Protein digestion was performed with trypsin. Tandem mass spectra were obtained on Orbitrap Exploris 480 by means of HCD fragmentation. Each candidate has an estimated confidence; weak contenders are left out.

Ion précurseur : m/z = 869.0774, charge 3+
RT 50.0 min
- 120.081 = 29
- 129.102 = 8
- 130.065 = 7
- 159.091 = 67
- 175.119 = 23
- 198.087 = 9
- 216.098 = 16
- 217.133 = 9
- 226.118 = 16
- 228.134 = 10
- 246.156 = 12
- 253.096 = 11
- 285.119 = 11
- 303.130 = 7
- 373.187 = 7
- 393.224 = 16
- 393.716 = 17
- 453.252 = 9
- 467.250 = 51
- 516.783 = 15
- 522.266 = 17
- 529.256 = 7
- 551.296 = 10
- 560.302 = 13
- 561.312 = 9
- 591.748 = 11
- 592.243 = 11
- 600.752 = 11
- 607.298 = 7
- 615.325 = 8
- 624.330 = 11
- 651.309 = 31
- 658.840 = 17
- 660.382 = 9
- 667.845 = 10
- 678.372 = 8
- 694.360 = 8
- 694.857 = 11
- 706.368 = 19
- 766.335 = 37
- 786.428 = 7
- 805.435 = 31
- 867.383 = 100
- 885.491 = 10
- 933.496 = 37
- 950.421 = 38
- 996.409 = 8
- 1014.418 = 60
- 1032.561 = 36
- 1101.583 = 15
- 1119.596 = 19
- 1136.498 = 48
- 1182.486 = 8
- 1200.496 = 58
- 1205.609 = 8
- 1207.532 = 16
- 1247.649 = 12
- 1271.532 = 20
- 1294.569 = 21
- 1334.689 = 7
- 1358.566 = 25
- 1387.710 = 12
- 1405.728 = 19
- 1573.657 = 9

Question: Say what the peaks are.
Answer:
- y1, 175.119
- y2, 246.156
- y3, 393.224
- y4, 522.266
- y5, 651.309
- y6, 766.335
- y7, 867.383
- y8, 1014.418
- y9, 1200.496
- y9^2, 600.752
- y10, 1271.532
- y11, 1358.566
- y13, 1573.657
- y16^2, 950.421
- b3, 373.187
- b5, 607.298
- b6, 706.368
- b7, 805.435
- b8, 933.496
- b8^2, 467.250
- b9, 1032.561
- b9^2, 516.783
- b10, 1119.596
- b10^2, 560.302
- b11, 1247.649
- b11^2, 624.330
- b12, 1334.689
- b12^2, 667.845
- b13, 1405.728
- y8-H2O, 996.409
- y9-CH4SO, 1136.498
- y9-H2O, 1182.486
- y9-H2O^2, 591.748
- y9-NH3^2, 592.243
- y11-CH4SO, 1294.569
- b10-H2O, 1101.583
- b10-H2O^2, 551.296
- b11-H2O^2, 615.325
- b12-H2O^2, 658.840
- b13-H2O, 1387.710
- b13-H2O^2, 694.360
- b13-NH3^2, 694.857
- b21-NH3^2, 1207.532
- a2, 217.133
- a6, 678.372
- internal SQ-H2O, 198.087
- internal SQ, 216.098
- internal PQ, 226.118
- internal VQ, 228.134
- internal SQS-H2O, 285.119
- internal SQS, 303.130
- internal PHVVQ, 561.312
- internal PHVVQV, 660.382
- imm. F, 120.081
- imm. W, 159.091

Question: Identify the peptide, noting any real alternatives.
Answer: FPQPHVVQVSQSAWM(+15.99)TDEEFAR, 99%

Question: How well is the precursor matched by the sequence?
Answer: The error is +1.4 ppm relative to the theoretical m/z of 869.0762.